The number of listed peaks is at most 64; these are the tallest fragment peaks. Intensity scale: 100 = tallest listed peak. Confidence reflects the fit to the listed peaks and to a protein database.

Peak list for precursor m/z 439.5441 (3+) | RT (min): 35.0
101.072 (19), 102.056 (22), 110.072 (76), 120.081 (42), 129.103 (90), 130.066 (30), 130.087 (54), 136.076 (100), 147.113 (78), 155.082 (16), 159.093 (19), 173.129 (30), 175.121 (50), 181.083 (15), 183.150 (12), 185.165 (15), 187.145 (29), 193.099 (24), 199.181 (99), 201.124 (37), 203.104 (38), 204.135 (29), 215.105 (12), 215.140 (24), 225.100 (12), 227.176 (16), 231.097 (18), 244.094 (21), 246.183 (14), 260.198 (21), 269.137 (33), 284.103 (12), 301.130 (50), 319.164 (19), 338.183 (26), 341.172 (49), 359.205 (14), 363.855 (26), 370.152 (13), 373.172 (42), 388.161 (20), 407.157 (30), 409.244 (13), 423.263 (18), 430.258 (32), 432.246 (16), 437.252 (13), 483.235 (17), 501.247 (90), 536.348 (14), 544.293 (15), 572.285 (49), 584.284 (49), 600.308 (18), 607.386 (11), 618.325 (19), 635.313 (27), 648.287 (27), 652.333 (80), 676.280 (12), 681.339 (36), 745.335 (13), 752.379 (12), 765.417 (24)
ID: YHSLAPM[Oxidation]YYR
Confidence in the match: 99%
Mass error: +6.5 ppm
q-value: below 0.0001
Neutral mass: 1315.610 Da
Residues the ladder does not order: Y1-H2, M7-Y8
Explained peaks:
101.072 19 n/a
102.056 22 n/a
110.072 76 imm(H)
120.081 42 n/a
129.103 90 n/a
130.066 30 n/a
130.087 54 n/a
136.076 100 imm(Y)
147.113 78 n/a
155.082 16 n/a
159.093 19 n/a
173.129 30 n/a
175.121 50 y(1)
181.083 15 n/a
183.150 12 n/a
185.165 15 n/a
187.145 29 n/a
193.099 24 n/a
199.181 99 n/a
201.124 37 n/a
203.104 38 n/a
204.135 29 n/a
215.105 12 n/a
215.140 24 n/a
225.100 12 n/a
227.176 16 n/a
231.097 18 n/a
244.094 21 n/a
246.183 14 n/a
260.198 21 n/a
269.137 33 n/a
284.103 12 n/a
301.130 50 b(2)
319.164 19 n/a
338.183 26 y(2)
341.172 49 y(5)-CH4SO++
359.205 14 n/a
363.855 26 n/a
370.152 13 b(3)-H2O
373.172 42 y(5)++
388.161 20 b(3)
407.157 30 n/a
409.244 13 n/a
423.263 18 n/a
430.258 32 n/a
432.246 16 n/a
437.252 13 n/a
483.235 17 b(4)-H2O
501.247 90 b(4)
536.348 14 n/a
544.293 15 a(5)
572.285 49 b(5)
584.284 49 y(4)-CH4SO
600.308 18 n/a
607.386 11 n/a
618.325 19 n/a
635.313 27 n/a
648.287 27 y(4)
652.333 80 n/a
676.280 12 n/a
681.339 36 y(5)-CH4SO
745.335 13 y(5)
752.379 12 y(6)-CH4SO
765.417 24 n/a
Probably mixed in: QAAAIYLK (2+, m/z 439.26): y(1) 147.113, y(2) 260.198, y(3) 423.263, y(4) 536.348, y(5) 607.386, b(6) 618.325

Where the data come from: Origin (species): Homo sapiens. Conditions of this sample: strain: U-2 OS; material: cells. Protease: trypsin. Instrument: Q Exactive HF (fragmentation by HCD).